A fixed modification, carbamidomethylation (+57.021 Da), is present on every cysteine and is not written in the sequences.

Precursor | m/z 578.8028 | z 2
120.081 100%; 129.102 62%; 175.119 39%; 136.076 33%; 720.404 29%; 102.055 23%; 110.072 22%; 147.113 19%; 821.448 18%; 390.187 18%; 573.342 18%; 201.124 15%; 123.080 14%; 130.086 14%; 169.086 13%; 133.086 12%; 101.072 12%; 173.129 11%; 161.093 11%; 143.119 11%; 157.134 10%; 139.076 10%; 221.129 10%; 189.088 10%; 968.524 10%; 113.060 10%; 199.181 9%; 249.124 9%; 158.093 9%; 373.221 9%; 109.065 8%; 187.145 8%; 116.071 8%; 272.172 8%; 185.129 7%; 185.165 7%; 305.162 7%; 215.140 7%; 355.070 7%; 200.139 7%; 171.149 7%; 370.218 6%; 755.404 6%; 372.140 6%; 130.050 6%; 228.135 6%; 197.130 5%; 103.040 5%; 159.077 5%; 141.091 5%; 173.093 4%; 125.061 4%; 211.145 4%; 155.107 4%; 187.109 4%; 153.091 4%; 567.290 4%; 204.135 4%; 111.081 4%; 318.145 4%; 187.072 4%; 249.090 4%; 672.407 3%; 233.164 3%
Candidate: TSFTFSITPR - confident
Monoisotopic mass: 1155.5924 Da; Bonds covered: 7 of 9; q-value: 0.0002; Measured neutral mass: 1155.591 Da; Order taken from the database: T1-S2, S6-I7
Identified fragments:
- 120.081: imm. F
- 158.093: y1-NH3
- 161.093: a2
- 175.119: y1
- 189.088: b2
- 272.172: y2
- 318.145: b3-H2O
- 373.221: y3
- 573.342: y5
- 720.404: y6
- 821.448: y7
- 968.524: y8

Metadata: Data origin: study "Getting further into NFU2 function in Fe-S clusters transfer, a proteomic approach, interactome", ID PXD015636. Origin (species): Arabidopsis thaliana. Sample details: material: aerial tissues of seedlings; time: 2 weeks old; extract: anti-GFP co-immunoprecipitation after formaldehyde crosslinking. Proteins were subjected to digestion with trypsin. The measurements were made on Q Exactive. The peak lists were processed by MaxQuant, which moves fragments of known charge to their 1+ m/z.